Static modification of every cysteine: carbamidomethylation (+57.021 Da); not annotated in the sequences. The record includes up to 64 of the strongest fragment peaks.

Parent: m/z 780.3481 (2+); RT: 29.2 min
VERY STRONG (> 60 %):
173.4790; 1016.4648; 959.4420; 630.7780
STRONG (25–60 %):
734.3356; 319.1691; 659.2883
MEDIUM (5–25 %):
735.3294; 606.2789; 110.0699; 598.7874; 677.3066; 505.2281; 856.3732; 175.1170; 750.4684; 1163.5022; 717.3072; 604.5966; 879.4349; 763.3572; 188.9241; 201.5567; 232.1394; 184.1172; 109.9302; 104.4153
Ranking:
1. GANGPM[Oxidation]GPQGATGESGR [secure, 99%]
Modified residues: oxidation on M6 | Chemical formula: C60H98N22O25S | Monoisotopic mass: 1558.6794 Da | Explained intensity: 60%
Marked peaks: 175.12: y1 | 232.14: y2 | 319.17: y3 | 505.23: y5 | 606.28: y6 | 734.34: y8 | 959.44: y10 | 1016.46: y11 | 1163.50: y12 | 630.78: y13^2+ | 659.29: y14^2+ | 717.31: y8-17

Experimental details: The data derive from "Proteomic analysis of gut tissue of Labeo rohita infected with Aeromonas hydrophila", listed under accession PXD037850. Sample: Labeo rohita. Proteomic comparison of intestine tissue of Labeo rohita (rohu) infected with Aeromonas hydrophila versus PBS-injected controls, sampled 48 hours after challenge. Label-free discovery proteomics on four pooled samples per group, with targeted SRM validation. Recorded for this sample: material: intestine tissue; treatment: vehicle (PBS injection); time: 48 hours post infection. For digestion, trypsin was used. Data were collected with HCD fragmentation on Orbitrap Fusion.